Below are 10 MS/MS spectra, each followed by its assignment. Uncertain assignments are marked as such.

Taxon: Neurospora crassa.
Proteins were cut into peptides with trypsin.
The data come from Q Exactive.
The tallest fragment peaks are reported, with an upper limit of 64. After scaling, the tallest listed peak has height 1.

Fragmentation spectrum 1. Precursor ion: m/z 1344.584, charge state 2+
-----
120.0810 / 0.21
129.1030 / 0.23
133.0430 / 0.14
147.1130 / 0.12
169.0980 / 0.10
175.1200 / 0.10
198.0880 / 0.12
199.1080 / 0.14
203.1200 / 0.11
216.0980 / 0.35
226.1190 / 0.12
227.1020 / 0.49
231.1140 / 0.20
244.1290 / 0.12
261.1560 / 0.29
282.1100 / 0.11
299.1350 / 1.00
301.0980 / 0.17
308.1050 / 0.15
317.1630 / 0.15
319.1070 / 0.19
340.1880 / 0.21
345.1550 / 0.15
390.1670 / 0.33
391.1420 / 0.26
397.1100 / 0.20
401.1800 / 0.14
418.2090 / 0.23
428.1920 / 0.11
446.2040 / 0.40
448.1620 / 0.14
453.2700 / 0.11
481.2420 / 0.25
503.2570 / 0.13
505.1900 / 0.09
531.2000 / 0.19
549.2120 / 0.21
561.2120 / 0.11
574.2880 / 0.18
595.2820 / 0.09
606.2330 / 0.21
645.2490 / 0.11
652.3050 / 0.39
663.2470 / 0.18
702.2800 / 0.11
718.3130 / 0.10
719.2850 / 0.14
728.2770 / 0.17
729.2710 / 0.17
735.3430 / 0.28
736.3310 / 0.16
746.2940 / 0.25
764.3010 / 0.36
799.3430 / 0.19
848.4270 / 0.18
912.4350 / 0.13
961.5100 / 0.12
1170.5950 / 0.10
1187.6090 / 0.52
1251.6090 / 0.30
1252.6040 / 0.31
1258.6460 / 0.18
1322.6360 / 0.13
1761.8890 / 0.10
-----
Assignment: TNT(ph)FC(cam)GTPEYLAPELLM(ox)GNGYNK with an M+2 precursor
Match probability: 70%
Other contenders: T(ph)NTFC(cam)GTPEYLAPELLM(ox)GNGYNK with an M+2 precursor [15%]; TNTFC(cam)GT(ph)PEYLAPELLM(ox)GNGYNK with an M+2 precursor [15%]
The doubt is over which residue is modified.
Neutral mass: 2687.153 Da (M+2 peak)
Peak identities, assuming the first: [(147.11, "y1"), (261.16, "y2"), (481.24, "y4"), (595.28, "y5"), (652.31, "y6"), (799.34, "y7"), (912.44, "y8"), (1251.61, "y11"), (1322.64, "y12"), (216.10, "b2"), (397.11, "b3"), (129.10, "y1-H2O"), (244.13, "y2-NH3"), (735.34, "y7-CH4SO"), (848.43, "y8-CH4SO"), (961.51, "y9-CH4SO"), (1187.61, "y11-CH4SO"), (1258.65, "y12-CH4SO"), (198.09, "b2-H2O"), (299.14, "b3-H3PO4"), (446.20, "b4-H3PO4"), (606.23, "b5-H3PO4"), (663.25, "b6-H3PO4"), (764.30, "b7-H3PO4"), (301.10, "internal C(cam)GT-H2O"), (319.11, "internal C(cam)GT"), (340.19, "internal PEL"), (390.17, "internal PEY"), (453.27, "internal PELL"), (503.26, "internal ELLM(ox)"), (574.29, "internal PEYLA"), (120.08, "imm F"), (133.04, "imm C(cam)"), (1252.60, "y11 13C")]

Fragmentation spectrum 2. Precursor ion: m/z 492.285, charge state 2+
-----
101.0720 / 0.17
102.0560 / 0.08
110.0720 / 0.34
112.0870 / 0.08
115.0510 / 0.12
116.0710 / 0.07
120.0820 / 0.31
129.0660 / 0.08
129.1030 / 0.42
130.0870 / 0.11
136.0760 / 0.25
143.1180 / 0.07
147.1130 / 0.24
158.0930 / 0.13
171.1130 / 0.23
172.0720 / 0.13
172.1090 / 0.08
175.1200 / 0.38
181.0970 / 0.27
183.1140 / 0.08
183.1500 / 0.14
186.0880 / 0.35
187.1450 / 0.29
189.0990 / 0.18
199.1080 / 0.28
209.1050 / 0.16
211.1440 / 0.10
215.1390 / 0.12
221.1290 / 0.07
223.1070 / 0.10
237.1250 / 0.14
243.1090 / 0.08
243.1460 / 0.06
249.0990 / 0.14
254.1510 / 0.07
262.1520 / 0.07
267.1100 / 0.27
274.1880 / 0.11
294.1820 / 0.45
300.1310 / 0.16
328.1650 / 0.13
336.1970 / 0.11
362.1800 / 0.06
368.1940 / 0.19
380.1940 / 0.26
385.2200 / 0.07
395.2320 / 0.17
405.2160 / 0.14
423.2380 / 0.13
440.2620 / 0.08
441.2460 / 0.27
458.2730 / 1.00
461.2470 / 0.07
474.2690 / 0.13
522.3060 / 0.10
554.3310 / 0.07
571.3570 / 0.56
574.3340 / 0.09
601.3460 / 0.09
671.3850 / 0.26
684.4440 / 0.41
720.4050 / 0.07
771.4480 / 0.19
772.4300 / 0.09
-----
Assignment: GGGQIIPTAR(me)
Match probability: 60%
Neutral mass: 982.555 Da
Peak identities: [(458.27, "y4"), (571.36, "y5"), (684.44, "y6"), (115.05, "b2"), (172.07, "b3"), (300.13, "b4"), (172.11, "y1-NH3"), (243.15, "y2-NH3"), (440.26, "y4-H2O"), (441.25, "y4-NH3"), (554.33, "y5-NH3"), (243.11, "internal GGQ"), (101.07, "imm Q")]

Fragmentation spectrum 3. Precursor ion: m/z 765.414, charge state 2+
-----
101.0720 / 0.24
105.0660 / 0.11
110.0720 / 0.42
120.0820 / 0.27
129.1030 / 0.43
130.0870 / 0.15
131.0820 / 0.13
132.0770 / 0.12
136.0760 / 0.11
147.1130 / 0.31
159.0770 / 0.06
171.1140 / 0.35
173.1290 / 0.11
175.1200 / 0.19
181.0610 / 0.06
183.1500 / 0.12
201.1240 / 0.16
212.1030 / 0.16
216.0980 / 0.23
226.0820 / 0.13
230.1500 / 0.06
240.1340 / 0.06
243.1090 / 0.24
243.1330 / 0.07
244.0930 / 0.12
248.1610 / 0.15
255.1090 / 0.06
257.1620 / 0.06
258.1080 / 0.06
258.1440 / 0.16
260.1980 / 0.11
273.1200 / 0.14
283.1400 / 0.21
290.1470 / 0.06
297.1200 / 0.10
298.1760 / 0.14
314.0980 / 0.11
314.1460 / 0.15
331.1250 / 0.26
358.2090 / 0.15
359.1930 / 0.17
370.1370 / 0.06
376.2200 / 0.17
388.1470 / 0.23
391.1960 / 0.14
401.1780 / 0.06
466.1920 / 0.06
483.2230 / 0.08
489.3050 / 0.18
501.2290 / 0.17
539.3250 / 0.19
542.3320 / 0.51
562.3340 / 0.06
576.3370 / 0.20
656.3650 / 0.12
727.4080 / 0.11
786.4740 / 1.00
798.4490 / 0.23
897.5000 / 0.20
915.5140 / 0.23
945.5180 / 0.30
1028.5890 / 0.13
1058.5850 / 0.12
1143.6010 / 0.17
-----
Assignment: IGSQDIEPLSLQTK with an M+1 precursor
Match probability: 99%
Theoretical neutral mass: 1527.8144 Da; Neutral mass: 1528.813 Da (M+1 peak)
Peak identities: [(147.11, "y1"), (248.16, "y2"), (376.22, "y3"), (489.31, "y4"), (576.34, "y5"), (786.47, "y7"), (915.51, "y8"), (1028.59, "y9"), (171.11, "b2"), (258.14, "b3"), (501.23, "b5"), (129.10, "y1-H2O"), (130.09, "y1-NH3"), (358.21, "y3-H2O"), (359.19, "y3-NH3"), (897.50, "y8-H2O"), (240.13, "b3-H2O"), (483.22, "b5-H2O"), (230.15, "a3"), (255.11, "internal GSQ-H2O"), (273.12, "internal GSQ"), (298.18, "internal PLS"), (331.13, "internal SQD"), (388.15, "internal GSQD"), (101.07, "imm Q")]

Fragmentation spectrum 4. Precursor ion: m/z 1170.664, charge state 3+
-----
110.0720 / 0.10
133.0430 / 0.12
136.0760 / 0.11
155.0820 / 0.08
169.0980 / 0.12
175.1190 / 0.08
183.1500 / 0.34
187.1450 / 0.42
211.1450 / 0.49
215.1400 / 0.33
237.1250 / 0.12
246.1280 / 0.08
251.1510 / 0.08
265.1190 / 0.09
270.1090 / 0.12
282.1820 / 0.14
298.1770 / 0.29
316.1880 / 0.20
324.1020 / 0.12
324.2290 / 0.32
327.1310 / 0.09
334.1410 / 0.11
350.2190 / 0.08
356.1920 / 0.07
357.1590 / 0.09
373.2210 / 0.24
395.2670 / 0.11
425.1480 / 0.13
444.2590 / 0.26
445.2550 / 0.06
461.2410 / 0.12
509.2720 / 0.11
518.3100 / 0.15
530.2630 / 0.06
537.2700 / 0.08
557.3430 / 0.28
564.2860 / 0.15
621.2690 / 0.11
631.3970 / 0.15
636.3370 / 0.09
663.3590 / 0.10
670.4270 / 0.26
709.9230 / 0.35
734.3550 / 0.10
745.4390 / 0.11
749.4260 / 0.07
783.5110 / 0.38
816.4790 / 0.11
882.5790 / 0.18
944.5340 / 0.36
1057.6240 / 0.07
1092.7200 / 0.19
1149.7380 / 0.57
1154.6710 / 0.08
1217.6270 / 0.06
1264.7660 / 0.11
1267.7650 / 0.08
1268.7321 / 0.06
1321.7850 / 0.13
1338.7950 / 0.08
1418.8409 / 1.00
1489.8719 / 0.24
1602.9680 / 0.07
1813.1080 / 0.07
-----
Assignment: TLTYC(cam)LPAIVHINAQPLLAPGDGPIVLILAPTR with an M+2 precursor
Match probability: 75%
Other contenders: TLTYC(cam)LPAIVHIN(deam)AQPLLAPGDGPIVLILAPTR with an M+1 precursor [20%]
The 1 Da shift has two readings: isotope or deamidation.
Neutral mass: 3508.970 Da (M+2 peak)
Peak identities, assuming the first: [(175.12, "y1"), (373.22, "y3"), (444.26, "y4"), (557.34, "y5"), (670.43, "y6"), (783.51, "y7"), (882.58, "y8"), (1092.72, "y10"), (1149.74, "y11"), (1264.77, "y12"), (1321.79, "y13"), (1418.84, "y14"), (709.92, "y14²⁺"), (1489.87, "y15"), (745.44, "y15²⁺"), (1602.97, "y16"), (1813.11, "y18"), (215.14, "b2"), (316.19, "b3"), (356.19, "y3-NH3"), (298.18, "b3-H2O"), (461.24, "b4-H2O"), (621.27, "b5-H2O"), (734.36, "b6-H2O"), (187.15, "a2"), (155.08, "internal PG"), (169.10, "internal PA"), (183.15, "internal LP-CO"), (211.15, "internal LP"), (237.13, "internal TY-CO"), (251.15, "internal HI"), (265.12, "internal TY"), (270.11, "internal PGD"), (282.18, "internal LPA"), (324.10, "internal YC(cam)"), (324.23, "internal PLL"), (327.13, "internal PGDG"), (350.22, "internal IVH"), (395.27, "internal LPAI"), (425.15, "internal TYC(cam)"), (518.31, "internal PAIVH"), (537.27, "internal PGDGPI"), (631.40, "internal PAIVHI"), (110.07, "imm H"), (133.04, "imm C(cam)"), (136.08, "imm Y")]

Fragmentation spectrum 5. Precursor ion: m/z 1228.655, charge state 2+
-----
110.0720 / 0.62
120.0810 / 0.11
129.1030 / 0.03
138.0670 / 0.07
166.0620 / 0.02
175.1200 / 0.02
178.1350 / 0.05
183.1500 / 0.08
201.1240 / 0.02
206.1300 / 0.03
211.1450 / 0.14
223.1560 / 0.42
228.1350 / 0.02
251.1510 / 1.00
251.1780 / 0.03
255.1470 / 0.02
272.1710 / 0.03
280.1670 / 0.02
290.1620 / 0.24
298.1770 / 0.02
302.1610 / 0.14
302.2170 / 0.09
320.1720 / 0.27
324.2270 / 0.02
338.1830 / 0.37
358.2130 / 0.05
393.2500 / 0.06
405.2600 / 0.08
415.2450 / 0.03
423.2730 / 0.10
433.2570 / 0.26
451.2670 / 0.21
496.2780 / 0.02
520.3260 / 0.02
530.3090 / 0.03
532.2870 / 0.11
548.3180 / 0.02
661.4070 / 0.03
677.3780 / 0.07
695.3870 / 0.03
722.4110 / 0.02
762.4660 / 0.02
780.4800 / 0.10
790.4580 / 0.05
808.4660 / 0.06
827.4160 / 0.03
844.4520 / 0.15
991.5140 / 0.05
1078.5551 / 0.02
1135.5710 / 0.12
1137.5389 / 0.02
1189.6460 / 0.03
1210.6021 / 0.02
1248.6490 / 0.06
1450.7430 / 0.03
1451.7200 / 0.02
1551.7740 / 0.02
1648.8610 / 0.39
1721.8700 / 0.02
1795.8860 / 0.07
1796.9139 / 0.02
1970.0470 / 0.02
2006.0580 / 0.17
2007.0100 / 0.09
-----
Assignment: HLSLPLFPTTTIGSFPQTSE(me)IR
Match probability: 75%
Other contenders: HLSLPLFPTTTIGSFPQTSEIR(me) [10%]
The doubt is over which residue is modified.
Neutral mass: 2455.295 Da
Peak identities, assuming the first: [(175.12, "y1"), (844.45, "y7"), (991.51, "y8"), (1078.56, "y9"), (1135.57, "y10"), (1248.65, "y11"), (1450.74, "y13"), (1551.77, "y14"), (1648.86, "y15"), (2006.06, "y18"), (251.15, "b2"), (338.18, "b3"), (451.27, "b4"), (548.32, "b5"), (661.41, "b6"), (808.47, "b7"), (827.42, "y7-NH3"), (320.17, "b3-H2O"), (433.26, "b4-H2O"), (530.31, "b5-H2O"), (790.46, "b7-H2O"), (223.16, "a2"), (423.27, "a4"), (520.33, "a5"), (780.48, "a7"), (183.15, "internal LP-CO"), (201.12, "internal LS"), (211.15, "internal LP"), (280.17, "internal SLP-H2O"), (298.18, "internal SLP"), (324.23, "internal LPL"), (358.21, "internal PLF"), (110.07, "imm H"), (120.08, "imm F")]

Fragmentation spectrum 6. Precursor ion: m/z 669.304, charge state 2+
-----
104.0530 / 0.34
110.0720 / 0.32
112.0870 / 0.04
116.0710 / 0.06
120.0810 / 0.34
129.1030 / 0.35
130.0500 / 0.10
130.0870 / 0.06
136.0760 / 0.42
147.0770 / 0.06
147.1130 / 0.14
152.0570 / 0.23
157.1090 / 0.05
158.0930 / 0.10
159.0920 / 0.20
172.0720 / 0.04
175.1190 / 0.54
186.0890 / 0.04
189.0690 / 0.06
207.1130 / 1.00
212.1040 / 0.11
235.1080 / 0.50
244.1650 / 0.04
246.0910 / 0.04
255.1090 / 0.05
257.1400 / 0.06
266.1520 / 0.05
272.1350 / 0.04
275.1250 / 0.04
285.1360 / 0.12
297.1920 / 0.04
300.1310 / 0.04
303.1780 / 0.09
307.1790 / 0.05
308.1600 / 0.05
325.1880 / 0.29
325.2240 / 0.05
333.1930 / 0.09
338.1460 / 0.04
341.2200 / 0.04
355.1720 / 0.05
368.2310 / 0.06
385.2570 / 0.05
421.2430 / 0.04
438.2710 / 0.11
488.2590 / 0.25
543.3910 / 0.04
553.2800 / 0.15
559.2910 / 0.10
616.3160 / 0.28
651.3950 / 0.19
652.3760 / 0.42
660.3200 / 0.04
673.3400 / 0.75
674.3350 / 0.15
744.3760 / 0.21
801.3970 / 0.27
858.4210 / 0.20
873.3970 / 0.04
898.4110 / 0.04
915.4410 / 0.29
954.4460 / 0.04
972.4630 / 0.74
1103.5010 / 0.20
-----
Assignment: SFMGGGGAGGAGGAGGR(me)
Match probability: 65%
Neutral mass: 1336.593 Da
Peak identities: [(303.18, "y3"), (488.26, "y6"), (559.29, "y7"), (616.32, "y8"), (673.34, "y9"), (744.38, "y10"), (801.40, "y11"), (858.42, "y12"), (915.44, "y13"), (972.46, "y14"), (1103.50, "y15"), (235.11, "b2"), (898.41, "y13-NH3"), (207.11, "a2"), (172.07, "internal GGG"), (186.09, "internal GGA"), (189.07, "internal MG"), (246.09, "internal MGG"), (104.05, "imm M"), (120.08, "imm F")]

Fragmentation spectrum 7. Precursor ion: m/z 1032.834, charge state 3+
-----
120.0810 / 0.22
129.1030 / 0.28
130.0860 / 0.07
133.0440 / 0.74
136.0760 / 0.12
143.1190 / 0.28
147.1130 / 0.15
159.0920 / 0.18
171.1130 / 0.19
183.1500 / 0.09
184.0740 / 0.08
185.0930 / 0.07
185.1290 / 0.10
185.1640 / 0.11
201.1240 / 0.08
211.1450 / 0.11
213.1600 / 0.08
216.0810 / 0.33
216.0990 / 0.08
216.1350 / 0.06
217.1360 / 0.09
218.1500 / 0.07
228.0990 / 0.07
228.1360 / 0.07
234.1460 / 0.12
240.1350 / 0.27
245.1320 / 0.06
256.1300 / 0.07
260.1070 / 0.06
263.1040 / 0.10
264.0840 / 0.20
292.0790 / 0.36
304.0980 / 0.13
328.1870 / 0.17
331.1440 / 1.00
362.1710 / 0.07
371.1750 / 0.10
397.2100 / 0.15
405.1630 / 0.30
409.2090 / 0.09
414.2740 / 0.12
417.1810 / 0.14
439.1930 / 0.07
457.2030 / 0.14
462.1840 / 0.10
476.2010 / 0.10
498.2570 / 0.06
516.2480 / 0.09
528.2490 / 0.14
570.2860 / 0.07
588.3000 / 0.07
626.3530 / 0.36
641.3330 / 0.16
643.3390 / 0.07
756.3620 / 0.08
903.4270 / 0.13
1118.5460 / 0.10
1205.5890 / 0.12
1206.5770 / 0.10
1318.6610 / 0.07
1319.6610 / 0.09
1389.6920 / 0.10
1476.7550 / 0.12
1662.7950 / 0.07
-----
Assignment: AVC(cam)MLSNTTAIAEAWSALSSKFDLMYSK with an M+1 precursor
Match probability: 90%
Other contenders: AVC(cam)MLSN(deam)TTAIAEAWSALSSKFDLMYSK [10%]
The 1 Da shift has two readings: isotope or deamidation.
Theoretical neutral mass: 3094.4814 Da; Neutral mass: 3095.480 Da (M+1 peak)
Peak identities, assuming the first: [(147.11, "y1"), (234.15, "y2"), (397.21, "y3"), (528.25, "y4"), (641.33, "y5"), (756.36, "y6"), (903.43, "y7"), (1118.55, "y9"), (1205.59, "y10"), (1318.66, "y11"), (1389.69, "y12"), (1476.76, "y13"), (171.11, "b2"), (331.14, "b3"), (462.18, "b4"), (129.10, "y1-H2O"), (130.09, "y1-NH3"), (216.14, "y2-H2O"), (143.12, "a2"), (405.16, "internal C(cam)ML"), (120.08, "imm F"), (133.04, "imm C(cam)"), (136.08, "imm Y"), (159.09, "imm W"), (1319.66, "y11 13C")]

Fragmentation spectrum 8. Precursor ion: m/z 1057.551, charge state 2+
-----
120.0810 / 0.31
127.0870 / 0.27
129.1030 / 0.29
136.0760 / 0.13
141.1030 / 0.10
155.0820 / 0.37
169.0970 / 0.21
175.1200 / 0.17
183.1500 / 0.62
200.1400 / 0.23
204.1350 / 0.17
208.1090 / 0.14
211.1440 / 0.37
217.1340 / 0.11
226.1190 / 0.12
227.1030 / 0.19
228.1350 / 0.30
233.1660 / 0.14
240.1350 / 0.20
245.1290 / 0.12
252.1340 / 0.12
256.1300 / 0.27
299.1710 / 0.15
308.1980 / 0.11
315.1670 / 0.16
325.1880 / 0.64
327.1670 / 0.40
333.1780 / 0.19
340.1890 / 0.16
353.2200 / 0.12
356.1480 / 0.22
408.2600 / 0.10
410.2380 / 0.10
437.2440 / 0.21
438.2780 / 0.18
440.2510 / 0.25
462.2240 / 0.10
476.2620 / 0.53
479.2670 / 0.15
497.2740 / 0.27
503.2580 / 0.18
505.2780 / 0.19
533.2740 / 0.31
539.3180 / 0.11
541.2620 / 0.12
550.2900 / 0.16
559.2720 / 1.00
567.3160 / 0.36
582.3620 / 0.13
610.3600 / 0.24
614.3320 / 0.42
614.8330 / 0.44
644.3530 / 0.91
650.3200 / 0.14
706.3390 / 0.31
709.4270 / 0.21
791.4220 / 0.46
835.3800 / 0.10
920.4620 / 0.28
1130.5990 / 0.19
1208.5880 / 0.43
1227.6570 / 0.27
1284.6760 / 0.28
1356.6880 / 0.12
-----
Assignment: GPAPLNLEIPLYEFPEEGK with an M+1 precursor
Match probability: 98%
Theoretical neutral mass: 2112.0779 Da; Neutral mass: 2113.087 Da (M+1 peak)
Peak identities: [(204.14, "y2"), (333.18, "y3"), (462.22, "y4"), (559.27, "y5"), (706.34, "y6"), (835.38, "y7"), (1208.59, "y10"), (155.08, "b2"), (226.12, "b3"), (129.10, "y1-H2O"), (315.17, "y3-H2O"), (541.26, "y5-H2O"), (208.11, "b3-H2O"), (533.27, "b6-NH3"), (127.09, "a2"), (325.19, "internal PLN"), (340.19, "internal EIP"), (356.15, "internal PEE"), (567.32, "internal PLNLE"), (650.32, "internal PLYEF"), (120.08, "imm F"), (136.08, "imm Y")]

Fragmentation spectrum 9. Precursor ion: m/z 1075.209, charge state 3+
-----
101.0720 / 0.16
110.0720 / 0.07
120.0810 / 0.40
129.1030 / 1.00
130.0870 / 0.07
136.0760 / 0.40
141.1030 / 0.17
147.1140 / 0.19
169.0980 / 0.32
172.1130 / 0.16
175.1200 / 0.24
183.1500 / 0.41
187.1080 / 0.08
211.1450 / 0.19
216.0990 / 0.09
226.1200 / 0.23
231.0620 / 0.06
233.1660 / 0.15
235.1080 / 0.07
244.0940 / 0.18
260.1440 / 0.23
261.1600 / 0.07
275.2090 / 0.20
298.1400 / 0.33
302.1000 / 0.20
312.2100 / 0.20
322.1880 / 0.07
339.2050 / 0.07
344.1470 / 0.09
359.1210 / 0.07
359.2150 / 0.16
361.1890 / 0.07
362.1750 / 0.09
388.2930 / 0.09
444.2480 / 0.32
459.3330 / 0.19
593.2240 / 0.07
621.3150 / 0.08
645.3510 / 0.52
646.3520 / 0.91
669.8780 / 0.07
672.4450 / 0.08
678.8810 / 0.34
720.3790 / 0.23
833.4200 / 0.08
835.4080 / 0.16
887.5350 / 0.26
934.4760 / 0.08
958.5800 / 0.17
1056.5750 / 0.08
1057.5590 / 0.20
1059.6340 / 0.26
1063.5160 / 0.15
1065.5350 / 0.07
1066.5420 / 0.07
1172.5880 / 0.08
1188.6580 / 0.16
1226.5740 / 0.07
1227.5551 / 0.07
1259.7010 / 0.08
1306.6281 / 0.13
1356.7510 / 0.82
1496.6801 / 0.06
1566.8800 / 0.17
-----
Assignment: MKVDFVDVEYADDQPLPAETASQNVALKK with an M+2 precursor
Match probability: 98%
Theoretical neutral mass: 3220.5962 Da; Neutral mass: 3222.605 Da (M+2 peak)
Peak identities: [(147.11, "y1"), (275.21, "y2"), (388.29, "y3"), (459.33, "y4"), (672.45, "y6"), (887.54, "y8"), (958.58, "y9"), (1059.63, "y10"), (1188.66, "y11"), (1259.70, "y12"), (1356.75, "y13"), (678.88, "y13²⁺"), (1566.88, "y15"), (260.14, "b2"), (359.22, "b3"), (621.32, "b5"), (720.38, "b6"), (835.41, "b7"), (934.48, "b8"), (1063.52, "b9"), (1226.57, "b10"), (129.10, "y1-H2O"), (130.09, "y1-NH3"), (669.88, "y13-H2O²⁺"), (141.10, "internal PA-CO"), (169.10, "internal PA"), (183.15, "internal PL-CO"), (211.15, "internal PL"), (216.10, "internal SQ"), (226.12, "internal QP"), (231.06, "internal DD"), (235.11, "internal YA"), (244.09, "internal DQ"), (298.14, "internal PAE"), (302.10, "internal ADD"), (339.21, "internal QPL"), (344.15, "internal DVE"), (359.12, "internal DDQ"), (362.18, "internal VDF"), (101.07, "imm Q"), (120.08, "imm F"), (136.08, "imm Y")]

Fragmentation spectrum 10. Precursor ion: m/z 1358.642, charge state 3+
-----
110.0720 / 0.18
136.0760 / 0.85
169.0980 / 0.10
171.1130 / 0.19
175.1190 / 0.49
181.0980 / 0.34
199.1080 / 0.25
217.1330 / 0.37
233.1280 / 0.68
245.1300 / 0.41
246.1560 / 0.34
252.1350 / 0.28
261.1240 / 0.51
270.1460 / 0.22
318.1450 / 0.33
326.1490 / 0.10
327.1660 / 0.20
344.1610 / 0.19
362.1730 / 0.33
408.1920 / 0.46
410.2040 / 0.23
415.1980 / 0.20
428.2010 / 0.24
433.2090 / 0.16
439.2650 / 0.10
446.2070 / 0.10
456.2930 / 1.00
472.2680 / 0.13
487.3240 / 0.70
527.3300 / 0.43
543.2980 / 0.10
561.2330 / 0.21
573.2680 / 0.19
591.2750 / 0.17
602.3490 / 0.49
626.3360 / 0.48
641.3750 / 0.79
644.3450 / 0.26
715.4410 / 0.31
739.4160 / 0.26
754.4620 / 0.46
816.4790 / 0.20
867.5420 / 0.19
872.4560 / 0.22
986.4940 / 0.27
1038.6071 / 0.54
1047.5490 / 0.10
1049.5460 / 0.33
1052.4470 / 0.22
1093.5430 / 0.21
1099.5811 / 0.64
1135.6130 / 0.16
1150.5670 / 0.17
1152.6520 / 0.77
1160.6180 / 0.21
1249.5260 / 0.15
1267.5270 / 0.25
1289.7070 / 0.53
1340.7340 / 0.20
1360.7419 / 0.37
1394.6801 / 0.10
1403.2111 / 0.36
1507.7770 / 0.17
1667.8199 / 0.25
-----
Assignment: YPTAGTSSSAESQPFYVNSPYGIC(cam)FAHNGNLINAPALR with an M+2 precursor
Match probability: 45%
Other contenders: YPTAGTSSSAESQPFYVN(deam)SPYGIC(cam)FAHNGNLINAPALR with an M+1 precursor [40%]
The 1 Da shift has two readings: isotope or deamidation.
Neutral mass: 4072.904 Da (M+2 peak)
Peak identities, assuming the first: [(175.12, "y1"), (456.29, "y4"), (527.33, "y5"), (641.38, "y6"), (754.46, "y7"), (867.54, "y8"), (1038.61, "y10"), (1152.65, "y11"), (1289.71, "y12"), (1360.74, "y13"), (1049.55, "y19²⁺"), (1403.21, "y25²⁺"), (261.12, "b2"), (362.17, "b3"), (433.21, "b4"), (591.28, "b6"), (1052.45, "b11"), (439.27, "y4-NH3"), (1135.61, "y11-NH3"), (1394.68, "y25-NH3²⁺"), (344.16, "b3-H2O"), (415.20, "b4-H2O"), (573.27, "b6-H2O"), (1249.53, "b13-H2O"), (233.13, "a2"), (169.10, "internal AP"), (171.11, "internal GI"), (181.10, "internal PT-H2O"), (199.11, "internal PT"), (217.13, "internal PF-CO"), (245.13, "internal PF"), (252.14, "internal PTA-H2O"), (270.15, "internal PTA"), (318.15, "internal PYG"), (327.17, "internal PTAG"), (408.19, "internal PFY"), (110.07, "imm H"), (136.08, "imm Y")]